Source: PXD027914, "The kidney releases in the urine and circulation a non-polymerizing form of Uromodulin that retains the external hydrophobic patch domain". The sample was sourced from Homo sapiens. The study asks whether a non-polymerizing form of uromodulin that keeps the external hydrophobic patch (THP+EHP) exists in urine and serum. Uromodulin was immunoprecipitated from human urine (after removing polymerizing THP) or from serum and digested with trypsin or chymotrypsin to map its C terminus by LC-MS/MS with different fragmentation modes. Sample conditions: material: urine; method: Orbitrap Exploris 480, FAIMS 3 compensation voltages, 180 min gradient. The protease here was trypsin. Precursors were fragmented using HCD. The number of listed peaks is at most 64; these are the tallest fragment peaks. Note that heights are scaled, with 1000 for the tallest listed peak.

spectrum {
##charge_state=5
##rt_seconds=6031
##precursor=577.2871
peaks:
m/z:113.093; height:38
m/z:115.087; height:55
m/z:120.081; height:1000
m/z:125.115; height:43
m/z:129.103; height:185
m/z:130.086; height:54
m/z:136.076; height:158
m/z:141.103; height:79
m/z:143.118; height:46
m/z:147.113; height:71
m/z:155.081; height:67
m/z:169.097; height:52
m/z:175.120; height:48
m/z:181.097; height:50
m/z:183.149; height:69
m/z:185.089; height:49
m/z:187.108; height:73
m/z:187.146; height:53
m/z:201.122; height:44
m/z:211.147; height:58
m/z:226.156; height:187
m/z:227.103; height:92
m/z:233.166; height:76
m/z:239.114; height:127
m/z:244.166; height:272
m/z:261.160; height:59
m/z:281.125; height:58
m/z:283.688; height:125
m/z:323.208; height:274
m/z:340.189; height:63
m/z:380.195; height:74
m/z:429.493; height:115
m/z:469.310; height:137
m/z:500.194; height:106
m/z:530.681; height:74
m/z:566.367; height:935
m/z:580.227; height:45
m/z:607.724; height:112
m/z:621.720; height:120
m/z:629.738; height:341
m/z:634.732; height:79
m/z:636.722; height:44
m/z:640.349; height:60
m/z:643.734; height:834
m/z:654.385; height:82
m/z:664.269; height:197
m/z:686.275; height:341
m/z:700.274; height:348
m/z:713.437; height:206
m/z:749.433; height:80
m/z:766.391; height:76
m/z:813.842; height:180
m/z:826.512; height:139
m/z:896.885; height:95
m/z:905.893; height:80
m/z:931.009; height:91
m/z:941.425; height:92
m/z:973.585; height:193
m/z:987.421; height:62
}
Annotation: y1 = 147.113, y2 = 244.166, y4 = 469.310, y5 = 566.367, y5++ = 283.688, y6 = 713.437, y7 = 826.512, y8 = 973.585, y17++ = 931.009, b2 = 239.114, b4 = 500.194, b11++ = 643.734, b12++ = 700.274, b15++ = 813.842, b17++ = 905.893, y1-H2O = 129.103, y1-NH3 = 130.086, y2-H2O = 226.156, b11-H2O++ = 634.732, b17-H2O++ = 896.885, PA-CO internal = 141.103, GP internal = 155.081, PA internal = 169.097, SV internal = 187.108, FL-CO internal = 233.166, FL internal = 261.160, PPK internal = 323.208, immonium F = 120.081
Top candidate: THTC(+57.02)PPC(+57.02)PAPELLGGPSVFLFPPKPK with a calcium ion in place of two protons (+37.947 Da); the site is not settled
Match probability: 90%
Precursor neutral mass: 2881.399 Da